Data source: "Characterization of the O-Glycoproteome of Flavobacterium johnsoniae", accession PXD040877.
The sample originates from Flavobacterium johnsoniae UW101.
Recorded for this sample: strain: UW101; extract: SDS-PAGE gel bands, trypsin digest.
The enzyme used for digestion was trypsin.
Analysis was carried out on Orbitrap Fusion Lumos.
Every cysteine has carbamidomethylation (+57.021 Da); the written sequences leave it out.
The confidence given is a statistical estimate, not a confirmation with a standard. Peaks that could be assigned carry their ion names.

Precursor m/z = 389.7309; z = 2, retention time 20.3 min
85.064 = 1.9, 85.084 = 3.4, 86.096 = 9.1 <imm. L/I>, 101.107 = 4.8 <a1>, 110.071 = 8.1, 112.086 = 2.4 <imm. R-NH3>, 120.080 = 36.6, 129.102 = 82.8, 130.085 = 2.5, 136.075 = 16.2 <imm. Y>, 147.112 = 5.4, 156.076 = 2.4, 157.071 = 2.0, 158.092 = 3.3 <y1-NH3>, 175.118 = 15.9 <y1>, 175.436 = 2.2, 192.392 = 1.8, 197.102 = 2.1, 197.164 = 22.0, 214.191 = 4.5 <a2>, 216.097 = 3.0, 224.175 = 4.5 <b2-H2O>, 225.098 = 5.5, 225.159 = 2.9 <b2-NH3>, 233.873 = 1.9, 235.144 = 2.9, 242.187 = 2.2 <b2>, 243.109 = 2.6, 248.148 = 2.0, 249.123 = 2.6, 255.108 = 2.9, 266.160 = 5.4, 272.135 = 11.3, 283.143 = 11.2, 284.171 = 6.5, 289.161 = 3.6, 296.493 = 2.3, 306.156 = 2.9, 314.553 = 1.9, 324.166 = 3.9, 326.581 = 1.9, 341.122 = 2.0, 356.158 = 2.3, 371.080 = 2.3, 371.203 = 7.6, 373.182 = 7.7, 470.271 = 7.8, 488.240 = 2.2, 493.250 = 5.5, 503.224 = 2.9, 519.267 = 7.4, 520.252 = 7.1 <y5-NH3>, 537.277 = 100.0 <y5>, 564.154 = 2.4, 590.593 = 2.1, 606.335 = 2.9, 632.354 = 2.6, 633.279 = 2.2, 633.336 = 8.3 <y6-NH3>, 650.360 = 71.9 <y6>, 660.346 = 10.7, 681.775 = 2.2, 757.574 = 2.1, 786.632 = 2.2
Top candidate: KIAGAYR (90%)
Modifications: none
Monoisotopic mass: 777.4497 Da
Precursor error: -3.2 ppm
Backbone bonds with an ion: 3 of 6
Source protein: Phospholipid/glycerol acyltransferase (Fjoh_0833, A5FLQ1)
Protein positions: 379-385
Protein's organism: Flavobacterium johnsoniae